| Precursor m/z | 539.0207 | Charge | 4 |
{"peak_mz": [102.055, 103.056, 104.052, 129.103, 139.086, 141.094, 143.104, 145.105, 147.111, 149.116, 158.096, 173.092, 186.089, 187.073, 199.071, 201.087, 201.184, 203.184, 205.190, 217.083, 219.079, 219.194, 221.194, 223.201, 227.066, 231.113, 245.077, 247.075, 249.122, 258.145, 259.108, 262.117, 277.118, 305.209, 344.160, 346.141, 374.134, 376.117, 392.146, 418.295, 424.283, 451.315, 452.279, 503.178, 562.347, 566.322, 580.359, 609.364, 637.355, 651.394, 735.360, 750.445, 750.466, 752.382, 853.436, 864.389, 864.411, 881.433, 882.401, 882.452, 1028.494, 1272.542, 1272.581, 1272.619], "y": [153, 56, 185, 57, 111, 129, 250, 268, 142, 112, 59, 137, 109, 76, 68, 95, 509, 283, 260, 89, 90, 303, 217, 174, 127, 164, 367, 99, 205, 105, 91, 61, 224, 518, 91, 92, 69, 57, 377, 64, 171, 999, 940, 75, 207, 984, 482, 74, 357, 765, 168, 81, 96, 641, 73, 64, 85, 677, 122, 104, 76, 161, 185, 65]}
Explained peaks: y(1) (451.315); b(2) (566.322); b(1) (452.279); y(3) (651.394); b(5) (881.433); b(4) (752.382); whole tag (305.209); y(2) (580.359); internal DEF (392.146); internal DE (245.077); b(3) (637.355); internal EF (277.118); y(2)-H2O (562.347); internal EF-CO (249.122); b(8) (1272.581); imm M (104.052); a(1) (424.283); b(4)-NH3 (735.360); internal MV (231.113); imm E (102.055); internal AE-CO (173.092); internal DE-H2O (227.066); internal DM (247.075); y(4) (750.466); internal AE (201.087); internal DMV (346.141); internal EF-H2O (259.108); internal DM-CO (219.079); internal DE-CO (217.083); b(5)-NH3 (864.411); b(6) (1028.494); a(3) (609.364); a(5) (853.436); internal DEF-H2O (374.134); y(8) (1272.619); internal EDM (376.117)
Proposed peptide: (+304.21)-FNADEFEDMVAEK(+304.21)
Reliability: 0.99
Mods: an iTRAQ 8-plex tag on the N-terminus and an iTRAQ 8-plex tag on K13
Mass error: -3.3 ppm
Share of listed intensity explained: 71%
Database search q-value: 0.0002
From protein: Ribosomal protein L10e/L16 domain-containing protein (RPL10, A0ABI7VUF4)
Position in protein: 176-188
Protein's organism: Felis catus
Observed mass: 2152.054 Da
Order not shown by the fragments: E7-D8

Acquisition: Material from Felis catus was analysed. Cats were orally infected with Toxoplasma gondii PRU cysts or given PBS, and six organs were harvested on day 7 post-infection. iTRAQ 8-plex proteomics compared infected and control cats in each organ. Sample conditions: time: 7 days post-infection. Protease for the digest: trypsin. The spectra were recorded on TripleTOF 5600.